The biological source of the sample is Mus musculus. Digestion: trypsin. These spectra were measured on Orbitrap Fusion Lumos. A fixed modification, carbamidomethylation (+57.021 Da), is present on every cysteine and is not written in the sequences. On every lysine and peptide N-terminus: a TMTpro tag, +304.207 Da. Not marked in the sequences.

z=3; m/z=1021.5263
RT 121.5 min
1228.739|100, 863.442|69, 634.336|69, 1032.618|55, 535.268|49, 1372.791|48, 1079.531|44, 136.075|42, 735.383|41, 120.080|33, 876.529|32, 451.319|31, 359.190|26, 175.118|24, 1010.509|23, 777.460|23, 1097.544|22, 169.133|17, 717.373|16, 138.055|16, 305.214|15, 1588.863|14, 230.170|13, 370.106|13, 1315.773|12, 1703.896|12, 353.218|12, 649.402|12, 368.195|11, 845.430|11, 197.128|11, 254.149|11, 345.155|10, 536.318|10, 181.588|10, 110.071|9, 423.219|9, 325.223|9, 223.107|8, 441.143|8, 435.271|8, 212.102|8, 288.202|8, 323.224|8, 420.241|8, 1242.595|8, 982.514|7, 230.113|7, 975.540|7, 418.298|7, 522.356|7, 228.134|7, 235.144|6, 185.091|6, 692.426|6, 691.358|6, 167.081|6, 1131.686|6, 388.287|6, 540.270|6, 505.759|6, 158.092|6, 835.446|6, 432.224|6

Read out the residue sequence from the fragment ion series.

At charge 3+, a precursor m/z of 1021.5263 gives a neutral mass of 3061.557 Da.

y series, C-terminal end first, starting from the mass of water plus a proton (19.018):
y1 175.118: +156.100 = R
y2 288.202: +113.084 = L/I
y3 435.271: +147.069 = F
y4 536.318: +101.047 = T
y5 649.402: +113.084 = L/I
y6 777.460: +128.058 = Q
y7 876.529: +99.069 = V
y(n) 1032.618: +156.089 = a gap that may be R, or G + V (this step gives no order)
y(n) 1131.686: +99.068 = V
y(n) 1228.739: +97.053 = P
y(n) 1315.773: +87.034 = S
y(n) 1372.791: +57.018 = G
y(n) 1588.863: +216.072 = a gap that may be D + T, or E + S (this step gives no order)
y(n) 1703.896: +115.033 = D
From: last y ion; to: whole peptide (MH+); difference: 1358.67 = an unassigned stretch

From the N-terminus, the b series, with one proton (1.007) as its origin:
b1 420.241: +419.234 = D with the terminal +304.21
b2 535.268: +115.027 = D
b3 634.336: +99.068 = V
b4 735.383: +101.047 = T
b5 863.442: +128.059 = Q
b6 1010.509: +147.067 = F
b7 1097.544: +87.035 = S

Between the cleavages of b 1097.544 and y 1703.896, by the precursor mass: 262.13 = a gap that may be V + Y (this step gives no order)

That gives DDVTQFS[262.13 Da]D[216.072 Da]GSPV[156.089 Da]VQLTFLR; these steps do not settle the rest. I and L are not distinguished.

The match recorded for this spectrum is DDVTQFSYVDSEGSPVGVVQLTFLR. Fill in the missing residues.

262.13 Da is YV, whose residues add up to 262.132.
216.072 Da is SE, whose residues add up to 216.075.
156.089 Da is GV, whose residues add up to 156.090.
Total: 3061.557 Da calculated, 3061.557 Da from the precursor.

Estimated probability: 99%
Assignments:
- 175.12: y_1
- 288.20: y_2
- 435.27: y_3
- 536.32: y_4
- 649.40: y_5
- 777.46: y_6
- 876.53: y_7
- 1032.62: y_9
- 1131.69: y_10
- 1228.74: y_11
- 1315.77: y_12
- 1372.79: y_13
- 1588.86: y_15
- 1703.90: y_16
- 420.24: b_1
- 535.27: b_2
- 634.34: b_3
- 735.38: b_4
- 863.44: b_5
- 1010.51: b_6
- 1097.54: b_7
- 158.09: y_1-NH3
- 717.37: b_4-H2O
- 845.43: b_5-H2O
- 1079.53: b_7-H2O
- 1242.60: b_8-H2O
- 835.45: a_5
- 982.51: a_6
- 167.08: int(SP-H2O)
- 169.13: int(PV-CO)
- 185.09: int(SP)
- 197.13: int(PV)
- 212.10: int(TQ-H2O)
- 228.13: int(VQ)
- 230.11: int(TQ)
- 254.15: int(PVG)
- 353.22: int(PVGV)
- 120.08: imm(F)
- 136.08: imm(Y)
- 305.21: cleaved tag